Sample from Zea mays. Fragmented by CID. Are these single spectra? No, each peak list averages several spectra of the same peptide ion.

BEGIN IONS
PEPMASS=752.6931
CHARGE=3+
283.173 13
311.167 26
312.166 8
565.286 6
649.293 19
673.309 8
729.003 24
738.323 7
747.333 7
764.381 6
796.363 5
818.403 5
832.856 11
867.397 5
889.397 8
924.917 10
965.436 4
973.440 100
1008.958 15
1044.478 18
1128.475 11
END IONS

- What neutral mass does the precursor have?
  2255.057 Da = 3 × (m/z − 1.00728).

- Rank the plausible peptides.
  * APAAPALGDQHVC(cam)TAVNTC(cam)FR - very high, 99%

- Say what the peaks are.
  283.173 [a4] | 311.167 [b4] | 312.166 [b4 13C] | 729.003 [y20+++] | 738.323 [y12-NH3++] | 764.381 [b9] | 796.363 [y6] | 832.856 [y14++] | 867.397 [y7] | 889.397 [y15++] | 924.917 [y16++] | 973.440 [y17++] | 1008.958 [y18++] | 1044.478 [y19++] | 1128.475 [y9]